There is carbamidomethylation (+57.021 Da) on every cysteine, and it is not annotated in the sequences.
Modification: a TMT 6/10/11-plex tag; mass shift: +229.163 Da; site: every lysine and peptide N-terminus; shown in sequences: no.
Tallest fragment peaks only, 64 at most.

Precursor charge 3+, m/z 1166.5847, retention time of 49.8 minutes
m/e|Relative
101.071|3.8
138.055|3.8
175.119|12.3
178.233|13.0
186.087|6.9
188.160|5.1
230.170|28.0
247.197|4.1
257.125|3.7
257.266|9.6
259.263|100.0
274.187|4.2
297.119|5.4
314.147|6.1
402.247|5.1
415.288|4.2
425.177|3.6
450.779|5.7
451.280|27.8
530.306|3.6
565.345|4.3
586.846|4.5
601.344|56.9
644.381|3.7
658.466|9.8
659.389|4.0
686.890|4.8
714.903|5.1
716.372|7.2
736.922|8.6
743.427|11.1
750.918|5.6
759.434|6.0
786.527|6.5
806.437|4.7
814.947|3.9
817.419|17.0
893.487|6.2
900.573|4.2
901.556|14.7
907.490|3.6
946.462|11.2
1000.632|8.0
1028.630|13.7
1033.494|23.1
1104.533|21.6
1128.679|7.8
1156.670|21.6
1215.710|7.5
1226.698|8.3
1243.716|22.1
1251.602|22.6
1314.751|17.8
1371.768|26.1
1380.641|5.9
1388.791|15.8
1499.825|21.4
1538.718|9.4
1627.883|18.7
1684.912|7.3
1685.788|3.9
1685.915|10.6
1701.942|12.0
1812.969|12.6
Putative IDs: {"KQNQQSAAGQQGQFGTEFASETDAQQVR": 0.99}
Mods: only the fixed ones; Chemical formula: C141[13C]8H235N43[15N]2O52; Calculated monoisotopic mass: 3496.7337 Da; Backbone bonds with an ion: 21 of 27; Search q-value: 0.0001; Protein match: Small, acid-soluble spore protein gamma-type (sspE, Q9AH72); Residues: 44-71; Neutral mass: 3496.732 Da
Explained peaks: Imm-Q at 101.071, y1 at 175.119, int(GQ) at 186.087, tag ion at 230.170, int(QQ) at 257.125, y2 at 274.187, int(GQQ) at 314.147, y3 at 402.247, y4 at 530.306, b6++ at 586.846, y5 at 601.344, y6 at 716.372, y7 at 817.419, y8 at 946.462, y9 at 1033.494, y10 at 1104.533, b7-NH3 at 1226.698, b7 at 1243.716, y11 at 1251.602, b8 at 1314.751, b9 at 1371.768, y12 at 1380.641, b10 at 1499.825, y14 at 1538.718, b11 at 1627.883, b12 at 1684.912, y15 at 1685.788, b12 isotope at 1685.915, b13 at 1812.969

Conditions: Taxonomy: Bacillus subtilis PY79. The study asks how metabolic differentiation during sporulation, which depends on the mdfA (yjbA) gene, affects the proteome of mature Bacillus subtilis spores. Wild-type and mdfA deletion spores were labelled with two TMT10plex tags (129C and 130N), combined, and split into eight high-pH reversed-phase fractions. Sample details: strain: PY79; material: mature spores; extract: high pH reversed-phase peptide fraction; fraction: 3. Protease used: trypsin. The instrument in this experiment was Orbitrap Fusion.